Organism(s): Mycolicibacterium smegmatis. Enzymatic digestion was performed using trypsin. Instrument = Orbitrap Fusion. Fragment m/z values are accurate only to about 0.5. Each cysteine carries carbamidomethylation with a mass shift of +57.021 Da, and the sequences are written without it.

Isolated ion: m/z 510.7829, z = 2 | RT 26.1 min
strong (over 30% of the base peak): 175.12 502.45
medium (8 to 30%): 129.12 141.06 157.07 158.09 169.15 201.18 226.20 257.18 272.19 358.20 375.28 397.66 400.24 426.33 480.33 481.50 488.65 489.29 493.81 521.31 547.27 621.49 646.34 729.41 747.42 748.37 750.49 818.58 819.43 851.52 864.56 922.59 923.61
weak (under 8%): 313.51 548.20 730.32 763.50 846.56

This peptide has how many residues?
8 residues in total.

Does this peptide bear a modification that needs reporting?
No.

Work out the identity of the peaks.
129.12 [a1], 157.07 [y1-18], 175.12 [y1], 257.18 [y2-17], 358.20 [y3-17], 375.28 [y3], 400.24 [b3], 547.27 [b4], 621.49 [y5], 646.34 [b5], 729.41 [b6-18], 747.42 [b6], 748.37 [b6 isotope], 750.49 [y6], 864.56 [y7]

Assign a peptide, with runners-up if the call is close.
RNEFVTVR, 0.99